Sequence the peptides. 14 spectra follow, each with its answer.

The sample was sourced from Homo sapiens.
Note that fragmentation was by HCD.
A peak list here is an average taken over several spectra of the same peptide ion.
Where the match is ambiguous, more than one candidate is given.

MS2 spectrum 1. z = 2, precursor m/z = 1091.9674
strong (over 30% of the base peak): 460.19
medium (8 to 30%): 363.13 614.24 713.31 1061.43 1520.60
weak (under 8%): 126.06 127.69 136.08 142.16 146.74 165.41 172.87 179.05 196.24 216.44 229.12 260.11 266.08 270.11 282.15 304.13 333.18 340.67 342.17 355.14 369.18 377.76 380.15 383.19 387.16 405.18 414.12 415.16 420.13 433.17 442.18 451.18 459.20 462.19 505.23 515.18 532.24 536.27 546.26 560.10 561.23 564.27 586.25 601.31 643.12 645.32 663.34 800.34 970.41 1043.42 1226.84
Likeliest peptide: VEGTYLPPC(+57.02)C(+57.02)VVSC(+57.02)TPPSC(+57.02)
ID confidence: strong
Runners-up: nothing close
Mods: carbamidomethylation on C9, carbamidomethylation on C10, carbamidomethylation on C14 and carbamidomethylation on C19; Chemical formula: C91H143N23O31S4; Protein match: Keratin-associated protein 1-5 (KRTAP1-5, Q9BYS1)
Interpreted peaks:
  136.08 immonium Y
  179.05 y1
  229.12 b2
  260.11 internal C(+57.02)V
  266.08 y2
  282.15 internal PPS
  355.14 internal PPC(+57.02)
  363.13 y3
  369.18 b4-H2O
  383.19 internal TPPS
  442.18 y4-H2O
  451.18 internal EGTY
  460.19 y4
  515.18 internal PPC(+57.02)C(+57.02)
  532.24 b5-H2O
  561.23 y5
  614.24 internal PPC(+57.02)C(+57.02)V
  645.32 b6-H2O
  663.34 b6
  713.31 internal PPC(+57.02)C(+57.02)VV
  1520.60 y13

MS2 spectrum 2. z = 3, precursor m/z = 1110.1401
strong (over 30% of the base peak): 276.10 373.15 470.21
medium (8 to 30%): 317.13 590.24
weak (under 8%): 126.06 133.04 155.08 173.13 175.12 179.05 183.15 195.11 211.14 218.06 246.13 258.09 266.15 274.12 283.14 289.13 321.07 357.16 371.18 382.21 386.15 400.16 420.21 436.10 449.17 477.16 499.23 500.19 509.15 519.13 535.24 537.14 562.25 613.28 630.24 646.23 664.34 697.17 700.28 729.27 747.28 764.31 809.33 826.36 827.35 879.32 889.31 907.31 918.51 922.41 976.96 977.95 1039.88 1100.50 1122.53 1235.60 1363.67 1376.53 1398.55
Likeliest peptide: C(+57.02)GVC(+57.02)LPSTC(+57.02)PHEISLLQPIC(+57.02)C(+57.02)DTC(+57.02)PPPC(+57.02)
ID confidence: strong
Runners-up: nothing close
Mods: carbamidomethylation on C1, carbamidomethylation on C4, carbamidomethylation on C9, carbamidomethylation on C20, carbamidomethylation on C21, carbamidomethylation on C24 and carbamidomethylation on C28; Chemical formula: C136H218N38O45S7; Protein match: Keratin-associated protein 3-1 (KRTAP3-1, Q9BYR8)
Interpreted peaks:
  133.04 a1
  179.05 y1
  183.15 internal LP-CO
  195.11 internal PP
  211.14 internal LP
  218.06 b2
  246.13 internal C(+57.02)L-CO
  258.09 y2-H2O
  274.12 internal C(+57.02)L
  276.10 y2
  289.13 a3
  317.13 b3
  321.07 internal C(+57.02)C(+57.02)
  371.18 internal C(+57.02)LP
  373.15 y3
  436.10 internal C(+57.02)C(+57.02)D
  449.17 a4
  470.21 y4
  477.16 b4
  499.23 internal QPIC(+57.02)
  537.14 internal C(+57.02)C(+57.02)DT
  562.25 a5
  590.24 b5
  630.24 y5
  646.23 internal PIC(+57.02)C(+57.02)D
  747.28 internal PIC(+57.02)C(+57.02)DT
  976.96 b17++
  1398.55 b12

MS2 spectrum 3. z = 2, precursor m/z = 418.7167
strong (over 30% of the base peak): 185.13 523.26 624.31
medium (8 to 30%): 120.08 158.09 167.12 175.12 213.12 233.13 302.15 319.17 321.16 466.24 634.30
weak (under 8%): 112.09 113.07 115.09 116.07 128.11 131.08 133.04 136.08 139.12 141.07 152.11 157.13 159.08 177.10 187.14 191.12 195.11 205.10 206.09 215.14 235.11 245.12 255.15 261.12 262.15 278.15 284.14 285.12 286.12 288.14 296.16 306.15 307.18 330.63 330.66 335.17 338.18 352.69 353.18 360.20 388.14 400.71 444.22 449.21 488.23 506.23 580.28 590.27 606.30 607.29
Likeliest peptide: (+42.01)-GLTGFGSR
ID confidence: very strong
Runners-up: nothing close
Mods: acetylation on the N-terminus; Chemical formula: C36H57N11O12; Protein match: Keratin, type II cuticular Hb5 (KRT85, P78386)
Interpreted peaks:
  112.09 immonium R-NH3
  120.08 immonium F
  131.08 internal TG-CO
  141.07 internal TG-H2O
  158.09 y1-NH3
  159.08 internal TG
  175.12 y1
  177.10 internal GF-CO
  185.13 a2
  187.14 internal LT-CO
  195.11 b2-H2O
  205.10 internal GF
  213.12 b2
  215.14 internal LT
  245.12 y2-NH3
  262.15 y2
  288.14 internal TGF-H2O
  296.16 b3-H2O
  302.15 y3-NH3
  306.15 internal TGF
  319.17 y3
  353.18 b4-H2O
  360.20 y7-H2O++
  449.21 y4-NH3
  466.24 y4
  506.23 y5-NH3
  523.26 y5
  606.30 y6-H2O
  607.29 y6-NH3
  624.31 y6

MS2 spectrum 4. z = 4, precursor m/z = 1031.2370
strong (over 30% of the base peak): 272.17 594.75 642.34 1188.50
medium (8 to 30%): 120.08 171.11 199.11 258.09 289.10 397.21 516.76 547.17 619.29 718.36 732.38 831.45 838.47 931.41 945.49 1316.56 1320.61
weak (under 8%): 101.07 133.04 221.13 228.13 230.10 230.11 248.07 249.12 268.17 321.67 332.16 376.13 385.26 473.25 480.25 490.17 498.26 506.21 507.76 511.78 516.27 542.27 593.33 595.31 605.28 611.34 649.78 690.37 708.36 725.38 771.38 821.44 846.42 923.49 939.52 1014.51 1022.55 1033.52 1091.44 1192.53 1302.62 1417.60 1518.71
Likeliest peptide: VPTC(+57.02)FLLNSC(+57.02)QPTPGLETLNLTTFTQPC(+57.02)C(+57.02)EPC(+57.02)LPR
ID confidence: strong
Runners-up: nothing close
Mods: carbamidomethylation on C4, carbamidomethylation on C10, carbamidomethylation on C28, carbamidomethylation on C29 and carbamidomethylation on C32; Chemical formula: C177H281N47O56S5
Interpreted peaks:
  101.07 immonium Q
  120.08 immonium F
  133.04 immonium C(cam)
  171.11 internal GL
  199.11 internal PT
  221.13 internal TF-CO
  228.13 internal LN
  230.10 internal PC(+57.02)-CO
  230.11 internal TQ
  248.07 internal SC(+57.02)
  249.12 internal TF
  258.09 internal PC(+57.02)
  268.17 internal PGL
  272.17 y2
  289.10 internal C(+57.02)Q
  321.67 y5++
  376.13 internal SC(+57.02)Q
  385.26 y3
  397.21 internal PGLE
  490.17 internal NSC(+57.02)Q
  498.26 internal PGLET
  506.21 internal PTC(+57.02)F
  547.17 internal PC(+57.02)C(+57.02)E
  594.75 y9++
  595.31 internal PTPGLE
  605.28 b5
  611.34 internal PGLETL
  619.29 internal PTC(+57.02)FL
  642.34 y5
  649.78 y10-H2O++
  690.37 a6
  718.36 b6
  732.38 internal PTC(+57.02)FLL
  771.38 y6
  831.45 b7
  931.41 y7
  945.49 b8
  1014.51 b9-H2O
  1091.44 y8
  1188.50 y9
  1302.62 y22++
  1316.56 y10
  1320.61 b11
  1417.60 y11
  1518.71 b13

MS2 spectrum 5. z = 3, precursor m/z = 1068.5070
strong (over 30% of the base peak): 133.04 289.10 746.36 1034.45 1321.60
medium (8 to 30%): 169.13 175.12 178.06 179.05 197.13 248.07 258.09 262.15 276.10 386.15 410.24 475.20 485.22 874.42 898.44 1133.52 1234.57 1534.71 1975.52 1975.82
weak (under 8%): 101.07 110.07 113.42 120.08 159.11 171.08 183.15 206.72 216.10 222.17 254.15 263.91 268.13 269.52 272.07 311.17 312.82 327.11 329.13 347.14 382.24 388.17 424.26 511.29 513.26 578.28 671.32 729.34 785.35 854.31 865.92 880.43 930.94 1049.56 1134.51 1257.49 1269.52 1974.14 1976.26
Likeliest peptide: SVC(+57.02)QPVGGISTVC(+57.02)QPVGGVSTVC(+57.02)QPAC(+57.02)GVSR
ID confidence: very strong
Runners-up: nothing close
Mods: carbamidomethylation on C3, carbamidomethylation on C13, carbamidomethylation on C23 and carbamidomethylation on C27; Chemical formula: C130H219N41O45S4; Protein match: Keratin-associated protein 11-1 (KRTAP11-1, Q8IUC1)
Interpreted peaks:
  101.07 immonium Q
  133.04 immonium C(cam)
  159.11 a2
  169.13 internal PV-CO
  175.12 y1
  197.13 internal PV
  254.15 internal PVG
  262.15 y2
  289.10 internal C(+57.02)Q
  311.17 internal PVGG
  329.13 b3-H2O
  347.14 b3
  386.15 internal C(+57.02)QP
  388.17 internal VC(+57.02)Q
  410.24 internal PVGGV
  424.26 internal PVGGI
  475.20 b4
  485.22 internal VC(+57.02)QP
  511.29 internal PVGGIS
  578.28 y5
  671.32 b6
  729.34 y7-NH3
  746.36 y7
  865.92 y17++
  874.42 y8
  880.43 b9-H2O
  898.44 b9
  1034.45 y9
  1133.52 y10
  1134.51 y10 isotope
  1234.57 y11
  1321.60 y12
  1534.71 y15

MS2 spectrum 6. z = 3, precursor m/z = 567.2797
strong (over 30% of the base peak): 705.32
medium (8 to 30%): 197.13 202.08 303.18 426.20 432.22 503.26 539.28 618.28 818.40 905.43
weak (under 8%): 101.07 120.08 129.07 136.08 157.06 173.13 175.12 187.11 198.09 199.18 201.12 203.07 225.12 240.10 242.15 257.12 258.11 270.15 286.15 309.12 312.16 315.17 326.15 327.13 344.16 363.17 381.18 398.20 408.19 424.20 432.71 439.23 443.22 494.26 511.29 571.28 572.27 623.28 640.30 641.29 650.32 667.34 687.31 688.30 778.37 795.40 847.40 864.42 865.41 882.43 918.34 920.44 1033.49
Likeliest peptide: Q(-17.03)ISNLQQSISDAEQR
ID confidence: very strong
Runners-up: nothing close
Mods: cyclisation to pyroglutamate on Q1; Chemical formula: C69H114N22O28; Protein match: Keratin, type II cytoskeletal 1 (KRT1, P04264)
Interpreted peaks:
  101.07 immonium Q
  173.13 internal IS-CO
  175.12 y1
  197.13 a2
  201.12 internal IS
  202.08 internal SN
  203.07 internal SD
  225.12 b2
  240.10 internal EQ-H2O
  242.15 internal LQ
  257.12 internal QQ
  258.11 internal EQ
  286.15 y2-NH3
  303.18 y2
  312.16 b3
  315.17 internal ISN
  344.16 y6-H2O++
  398.20 a4
  408.19 b4-H2O
  426.20 b4
  432.22 y3
  443.22 internal SNLQ
  503.26 y4
  511.29 a5
  539.28 b5
  572.27 y10-H2O++
  618.28 y5
  650.32 b6-NH3
  667.34 b6
  687.31 y6-H2O
  688.30 y6-NH3
  705.32 y6
  778.37 b7-NH3
  795.40 b7
  818.40 y7
  864.42 b8-H2O
  865.41 b8-NH3
  882.43 b8
  905.43 y8
  1033.49 y9

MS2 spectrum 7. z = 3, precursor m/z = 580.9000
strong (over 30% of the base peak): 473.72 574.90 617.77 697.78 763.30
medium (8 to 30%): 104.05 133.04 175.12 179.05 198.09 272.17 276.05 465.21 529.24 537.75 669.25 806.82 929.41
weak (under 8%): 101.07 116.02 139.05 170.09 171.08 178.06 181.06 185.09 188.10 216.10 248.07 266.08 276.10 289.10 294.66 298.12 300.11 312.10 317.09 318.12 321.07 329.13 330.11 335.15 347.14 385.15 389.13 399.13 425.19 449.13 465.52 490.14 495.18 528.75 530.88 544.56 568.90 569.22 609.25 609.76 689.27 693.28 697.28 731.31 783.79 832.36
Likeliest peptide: QSMC(+57.02)C(+57.02)QPTC(+57.02)C(+57.02)RPR
ID confidence: very strong
Runners-up: nothing close
Mods: carbamidomethylation on C4, carbamidomethylation on C5, carbamidomethylation on C9 and carbamidomethylation on C10; Chemical formula: C64H109N25O22S5; Protein match: Keratin-associated protein 4-11 (KRTAP4-11, Q9BYQ6)
Interpreted peaks:
  101.07 a1
  104.05 immonium M
  133.04 immonium C(cam)
  175.12 y1
  188.10 a2
  198.09 b2-H2O
  216.10 b2
  272.17 y2
  289.10 internal C(+57.02)Q
  294.66 y4++
  321.07 internal C(+57.02)C(+57.02)
  329.13 b3-H2O
  330.11 b3-NH3
  347.14 b3
  425.19 y6++
  449.13 internal C(+57.02)C(+57.02)Q
  465.21 y7-NH3++
  465.52 y10+++
  473.72 y7++
  490.14 b4-NH3
  528.75 y8-H2O++
  529.24 y8-NH3++
  537.75 y8++
  574.90 p-H2O+++
  609.25 y9-NH3++
  609.76 y9-NH3++ isotope
  617.77 y9++
  689.27 y10-NH3++
  697.78 y10++
  731.31 y5-NH3
  763.30 y11++
  783.79 b12++
  806.82 y12++
  832.36 y6-NH3
  929.41 y7-NH3

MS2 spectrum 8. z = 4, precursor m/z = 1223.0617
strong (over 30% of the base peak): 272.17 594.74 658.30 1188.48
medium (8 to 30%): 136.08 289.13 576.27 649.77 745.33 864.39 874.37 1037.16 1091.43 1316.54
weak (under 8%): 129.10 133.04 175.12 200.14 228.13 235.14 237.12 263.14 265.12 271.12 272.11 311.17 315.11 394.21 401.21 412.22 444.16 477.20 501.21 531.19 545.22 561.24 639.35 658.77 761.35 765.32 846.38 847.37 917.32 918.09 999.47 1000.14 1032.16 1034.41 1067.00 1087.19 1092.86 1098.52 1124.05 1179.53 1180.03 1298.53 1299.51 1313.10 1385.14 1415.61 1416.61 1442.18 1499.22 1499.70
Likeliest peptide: C(+57.02)KPDTYVPTC(+57.02)WLLNNC(+57.02)HPTPGLSGINLTTYVQPGC(+57.02)ESPC(+57.02)EPR
ID confidence: very strong
Runners-up: nothing close
Mods: carbamidomethylation on C1, carbamidomethylation on C10, carbamidomethylation on C16, carbamidomethylation on C35 and carbamidomethylation on C39; Chemical formula: C210H322N58O67S5; Protein match: Keratin-associated protein 3-1 (KRTAP3-1, Q9BYR8)
Interpreted peaks:
  133.04 a1
  136.08 immonium Y
  175.12 y1
  200.14 internal LN-CO
  228.13 internal LN
  235.14 internal YV-CO
  237.12 internal TY-CO
  263.14 internal YV
  265.12 internal TY
  271.12 b2-H2O
  272.11 b2-NH3
  272.17 y2
  289.13 b2
  315.11 internal PGC(+57.02)
  401.21 y3
  412.22 internal PGLSG
  444.16 internal PGC(+57.02)E
  477.20 internal PDTY
  501.21 b4
  531.19 internal PGC(+57.02)ES
  545.22 internal PTC(+57.02)W
  561.24 y4
  576.27 internal PDTYV
  594.74 y10++
  649.77 y11-H2O++
  658.30 y5
  658.77 y11++
  745.33 y6
  761.35 b12++
  765.32 b6
  846.38 b7-H2O
  847.37 b7-NH3
  864.39 b7
  874.37 y7
  999.47 b26+++
  1034.41 y8
  1037.16 b27+++
  1091.43 y9
  1179.53 b19++
  1180.03 b19++ isotope
  1188.48 y10
  1298.53 y11-H2O
  1299.51 y11-NH3
  1313.10 b22++
  1316.54 y11
  1385.14 b24++
  1415.61 y12
  1416.61 y12 isotope

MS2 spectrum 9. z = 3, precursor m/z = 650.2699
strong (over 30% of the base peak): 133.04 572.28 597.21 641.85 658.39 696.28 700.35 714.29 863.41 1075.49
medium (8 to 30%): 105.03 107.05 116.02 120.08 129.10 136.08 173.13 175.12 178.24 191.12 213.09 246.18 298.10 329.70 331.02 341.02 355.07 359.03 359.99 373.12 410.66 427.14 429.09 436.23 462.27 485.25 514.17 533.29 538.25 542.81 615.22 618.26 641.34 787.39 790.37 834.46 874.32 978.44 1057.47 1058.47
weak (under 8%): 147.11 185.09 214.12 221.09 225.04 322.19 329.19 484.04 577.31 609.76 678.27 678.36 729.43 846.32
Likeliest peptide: C(+57.02)HESTVC(+57.02)PDYQSYFR
ID confidence: very strong
Runners-up: nothing close
Mods: carbamidomethylation on C1 and carbamidomethylation on C7; Chemical formula: C83H117N23O28S2; Protein match: Keratin, type I cuticular Ha7 (KRT37, O76014)
Interpreted peaks:
  120.08 immonium F
  133.04 a1
  136.08 immonium Y
  175.12 y1
  185.09 internal PD-CO
  213.09 internal PD
  298.10 b2
  322.19 y2
  373.12 internal C(+57.02)PD
  427.14 b3
  485.25 y3
  514.17 b4
  538.25 y8++
  572.28 y4
  597.21 b5-H2O
  615.22 b5
  618.26 y9++
  696.28 b6-H2O
  700.35 y5
  714.29 b6
  846.32 a7
  863.41 y6
  874.32 b7
  978.44 y7
  1057.47 y8-H2O
  1058.47 y8-NH3
  1075.49 y8

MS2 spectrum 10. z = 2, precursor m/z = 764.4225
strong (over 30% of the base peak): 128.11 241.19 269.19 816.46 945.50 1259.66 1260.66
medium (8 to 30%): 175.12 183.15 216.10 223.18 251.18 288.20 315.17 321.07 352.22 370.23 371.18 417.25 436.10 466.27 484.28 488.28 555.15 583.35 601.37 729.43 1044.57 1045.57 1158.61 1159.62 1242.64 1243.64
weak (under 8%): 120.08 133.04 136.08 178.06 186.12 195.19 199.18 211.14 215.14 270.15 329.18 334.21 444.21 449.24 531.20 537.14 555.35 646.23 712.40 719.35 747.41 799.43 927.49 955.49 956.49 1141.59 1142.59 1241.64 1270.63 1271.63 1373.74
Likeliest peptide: (+42.01)-LITNVESQLAEIR
ID confidence: very strong
Runners-up: nothing close
Mods: acetylation on the N-terminus; Chemical formula: C66H114N18O23
Interpreted peaks:
  128.11 a1
  175.12 y1
  215.14 internal IT
  216.10 internal TN
  241.19 a2
  251.18 b2-H2O
  269.19 b2
  288.20 y2
  315.17 internal TNV
  329.18 internal ITN
  352.22 b3-H2O
  370.23 b3
  417.25 y3
  444.21 internal TNVE
  466.27 b4-H2O
  484.28 b4
  488.28 y4
  555.35 a5
  583.35 b5
  601.37 y5
  712.40 b6
  729.43 y6
  816.46 y7
  945.50 y8
  1044.57 y9
  1045.57 y9 isotope
  1141.59 y10-NH3
  1142.59 y10-NH3 isotope
  1158.61 y10
  1159.62 y10 isotope
  1241.64 y11-H2O
  1242.64 y11-NH3
  1243.64 y11-NH3 isotope
  1259.66 y11
  1260.66 y11 isotope

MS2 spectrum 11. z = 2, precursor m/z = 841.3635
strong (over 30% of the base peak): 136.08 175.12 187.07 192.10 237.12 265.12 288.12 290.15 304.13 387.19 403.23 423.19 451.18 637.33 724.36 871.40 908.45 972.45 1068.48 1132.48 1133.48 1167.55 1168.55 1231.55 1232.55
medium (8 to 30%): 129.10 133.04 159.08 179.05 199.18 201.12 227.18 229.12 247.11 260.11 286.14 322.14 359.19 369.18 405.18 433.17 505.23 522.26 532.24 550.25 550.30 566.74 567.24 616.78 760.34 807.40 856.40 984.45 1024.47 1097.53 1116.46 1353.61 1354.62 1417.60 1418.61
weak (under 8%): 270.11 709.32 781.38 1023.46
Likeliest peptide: YTGEVC(+57.02)TM(+15.99)SSFLDR
ID confidence: very strong
Runners-up: nothing close
Mods: carbamidomethylation on C6 and oxidation on M8; Chemical formula: C70H108N18O26S2; Protein match: Desmoglein-4 (DSG4, Q86SJ6)
Interpreted peaks:
  133.04 immonium C(cam)
  136.08 immonium Y
  159.08 internal TG
  175.12 y1
  187.07 internal GE
  201.12 internal EV-CO
  229.12 internal EV
  237.12 a2
  247.11 b2-H2O
  260.11 internal VC(+57.02)
  265.12 b2
  270.11 internal TGE-H2O
  286.14 internal GEV
  288.12 internal TGE
  290.15 y2
  304.13 b3-H2O
  322.14 b3
  387.19 internal TGEV
  403.23 y3
  423.19 a4
  433.17 b4-H2O
  451.18 b4
  522.26 a5
  532.24 b5-H2O
  550.25 b5
  550.30 y4
  566.74 y9++
  567.24 y9++ isotope
  637.33 y5
  724.36 y6
  807.40 y7-CH4SO
  871.40 y7
  908.45 y8-CH4SO
  972.45 y8
  1068.48 y9-CH4SO
  1132.48 y9
  1133.48 y9 isotope
  1167.55 y10-CH4SO
  1168.55 y10-CH4SO isotope
  1231.55 y10
  1232.55 y10 isotope
  1353.61 y12-CH4SO
  1354.62 y12-CH4SO isotope
  1417.60 y12
  1418.61 y12 isotope

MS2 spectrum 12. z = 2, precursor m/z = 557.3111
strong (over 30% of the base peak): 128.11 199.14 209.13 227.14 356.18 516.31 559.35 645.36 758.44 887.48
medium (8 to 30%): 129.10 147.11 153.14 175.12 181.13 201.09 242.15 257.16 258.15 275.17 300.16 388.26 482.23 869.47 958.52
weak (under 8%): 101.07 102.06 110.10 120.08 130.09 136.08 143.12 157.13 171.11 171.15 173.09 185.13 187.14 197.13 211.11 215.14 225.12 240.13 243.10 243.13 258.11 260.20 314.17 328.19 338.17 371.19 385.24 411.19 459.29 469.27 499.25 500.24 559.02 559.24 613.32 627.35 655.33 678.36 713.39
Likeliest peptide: (+42.01)-LAELEGALQK
ID confidence: very strong
Runners-up: nothing close
Mods: acetylation on the N-terminus; Chemical formula: C49H84N12O17
Interpreted peaks:
  101.07 immonium Q
  102.06 immonium E
  128.11 a1
  129.10 y1-H2O
  130.09 y1-NH3
  147.11 y1
  157.13 internal AL-CO
  173.09 internal AE-CO
  185.13 internal AL
  199.14 a2
  201.09 internal AE
  209.13 b2-H2O
  215.14 internal EL-CO
  225.12 internal EL-H2O
  227.14 b2
  242.15 internal LQ
  243.13 internal EL
  257.16 y2-H2O
  258.11 internal EGA
  258.15 y2-NH3
  275.17 y2
  300.16 internal LEG
  314.17 internal AEL
  328.19 a3
  338.17 b3-H2O
  356.18 b3
  371.19 internal LEGA
  388.26 y3
  459.29 y4
  469.27 b4
  516.31 y5
  627.35 y6-H2O
  645.36 y6
  655.33 b6
  758.44 y7
  869.47 y8-H2O
  887.48 y8
  958.52 y9

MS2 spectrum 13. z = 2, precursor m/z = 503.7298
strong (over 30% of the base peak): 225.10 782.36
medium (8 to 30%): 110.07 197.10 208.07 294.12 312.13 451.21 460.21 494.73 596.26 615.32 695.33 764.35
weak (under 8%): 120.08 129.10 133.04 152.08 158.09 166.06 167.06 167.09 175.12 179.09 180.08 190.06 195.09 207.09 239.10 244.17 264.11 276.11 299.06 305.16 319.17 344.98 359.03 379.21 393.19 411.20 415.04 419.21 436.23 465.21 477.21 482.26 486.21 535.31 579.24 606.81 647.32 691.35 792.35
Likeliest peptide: SHSVC(+57.02)GGFR
ID confidence: very strong
Runners-up: nothing close
Mods: carbamidomethylation on C5; Chemical formula: C41H63N15O13S
Interpreted peaks:
  110.07 immonium H
  120.08 immonium F
  133.04 immonium C(cam)
  158.09 y1-NH3
  175.12 y1
  197.10 a2
  207.09 b2-H2O
  225.10 b2
  294.12 b3-H2O
  305.16 y2-NH3
  312.13 b3
  379.21 y3
  393.19 b4-H2O
  411.20 b4
  419.21 y4-NH3
  436.23 y4
  451.21 y8-H2O++
  460.21 y8++
  494.73 p-H2O++
  579.24 y5-NH3
  596.26 y5
  695.33 y6
  764.35 y7-H2O
  782.36 y7

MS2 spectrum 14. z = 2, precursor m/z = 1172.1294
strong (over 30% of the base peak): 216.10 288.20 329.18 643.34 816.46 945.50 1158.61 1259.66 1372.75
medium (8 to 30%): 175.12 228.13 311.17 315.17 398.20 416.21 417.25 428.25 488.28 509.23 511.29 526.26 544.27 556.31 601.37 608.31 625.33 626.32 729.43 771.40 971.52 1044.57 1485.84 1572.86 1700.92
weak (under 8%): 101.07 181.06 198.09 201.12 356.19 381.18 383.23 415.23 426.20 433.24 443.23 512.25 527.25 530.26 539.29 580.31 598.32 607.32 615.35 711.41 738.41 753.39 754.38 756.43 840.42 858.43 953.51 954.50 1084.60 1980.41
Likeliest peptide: SQLSQVQSLITNVESQLAEIR
ID confidence: very strong
Runners-up: nothing close
Mods: none; Chemical formula: C99H171N29O36
Interpreted peaks:
  101.07 immonium Q
  175.12 y1
  198.09 b2-H2O
  201.12 internal LS
  216.10 b2
  228.13 internal QV
  288.20 y2
  311.17 b3-H2O
  315.17 internal SQV
  329.18 b3
  356.19 internal QVQ
  398.20 b4-H2O
  416.21 b4
  417.25 y3
  428.25 internal LSQV
  443.23 internal SQVQ
  488.28 y4
  526.26 b5-H2O
  527.25 b5-NH3
  544.27 b5
  601.37 y5
  615.35 a6
  625.33 b6-H2O
  626.32 b6-NH3
  643.34 b6
  729.43 y6
  753.39 b7-H2O
  754.38 b7-NH3
  771.40 b7
  816.46 y7
  840.42 b8-H2O
  858.43 b8
  945.50 y8
  953.51 b9-H2O
  954.50 b9-H2O isotope
  971.52 b9
  1044.57 y9
  1084.60 b10
  1158.61 y10
  1259.66 y11
  1372.75 y12
  1485.84 y13
  1572.86 y14
  1700.92 y15